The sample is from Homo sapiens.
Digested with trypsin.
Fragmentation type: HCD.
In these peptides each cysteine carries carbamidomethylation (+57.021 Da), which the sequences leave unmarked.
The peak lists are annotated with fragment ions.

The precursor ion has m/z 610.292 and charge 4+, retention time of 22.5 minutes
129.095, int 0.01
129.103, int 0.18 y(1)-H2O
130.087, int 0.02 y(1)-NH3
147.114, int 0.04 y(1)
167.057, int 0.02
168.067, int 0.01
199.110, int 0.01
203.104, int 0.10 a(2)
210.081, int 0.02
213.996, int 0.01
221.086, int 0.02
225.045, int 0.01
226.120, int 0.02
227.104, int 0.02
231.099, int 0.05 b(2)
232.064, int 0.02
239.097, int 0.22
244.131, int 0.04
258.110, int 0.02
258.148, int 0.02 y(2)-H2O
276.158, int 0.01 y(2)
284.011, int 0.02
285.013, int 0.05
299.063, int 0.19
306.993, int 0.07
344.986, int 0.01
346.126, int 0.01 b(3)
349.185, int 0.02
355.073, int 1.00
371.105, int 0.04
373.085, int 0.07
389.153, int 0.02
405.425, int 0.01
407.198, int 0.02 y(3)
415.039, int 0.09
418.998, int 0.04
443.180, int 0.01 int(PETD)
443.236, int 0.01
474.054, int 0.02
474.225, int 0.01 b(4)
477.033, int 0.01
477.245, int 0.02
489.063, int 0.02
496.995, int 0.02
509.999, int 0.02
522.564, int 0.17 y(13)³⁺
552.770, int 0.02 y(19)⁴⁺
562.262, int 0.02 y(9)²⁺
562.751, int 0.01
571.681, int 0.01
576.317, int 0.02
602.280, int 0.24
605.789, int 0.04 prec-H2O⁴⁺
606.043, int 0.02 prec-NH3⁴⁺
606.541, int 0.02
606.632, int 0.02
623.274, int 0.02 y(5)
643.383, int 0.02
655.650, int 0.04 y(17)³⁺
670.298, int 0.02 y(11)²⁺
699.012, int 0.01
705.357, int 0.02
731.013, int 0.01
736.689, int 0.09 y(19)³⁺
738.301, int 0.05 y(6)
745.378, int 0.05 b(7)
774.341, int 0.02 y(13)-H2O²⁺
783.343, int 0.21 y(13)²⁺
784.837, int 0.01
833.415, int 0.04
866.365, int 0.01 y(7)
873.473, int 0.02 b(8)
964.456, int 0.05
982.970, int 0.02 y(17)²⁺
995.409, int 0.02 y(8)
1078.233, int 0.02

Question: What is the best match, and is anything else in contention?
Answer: TEDKSLAKPETDKEQDSEMEK, 0.99